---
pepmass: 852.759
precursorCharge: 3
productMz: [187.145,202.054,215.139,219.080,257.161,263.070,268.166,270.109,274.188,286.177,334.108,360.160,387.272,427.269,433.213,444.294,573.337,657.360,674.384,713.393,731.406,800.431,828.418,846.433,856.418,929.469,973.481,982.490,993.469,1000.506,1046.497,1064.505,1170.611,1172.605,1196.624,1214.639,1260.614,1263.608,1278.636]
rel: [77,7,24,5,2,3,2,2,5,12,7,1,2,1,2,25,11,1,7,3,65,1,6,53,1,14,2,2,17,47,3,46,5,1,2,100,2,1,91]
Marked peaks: no assignments
Assignment: unidentified
Measured neutral mass: 2555.255 Da

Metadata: The material is from Mus musculus. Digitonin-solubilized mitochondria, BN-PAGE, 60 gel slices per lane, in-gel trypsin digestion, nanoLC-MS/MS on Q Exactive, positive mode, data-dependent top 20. Conditions of this sample: material: heart mitochondria; extract: digitonin, BN-PAGE gel slices. Digest: trypsin. Spectrometer: Q Exactive. Peaks come from MaxQuant's processed lists, in which most multiply charged fragments are given as 1+.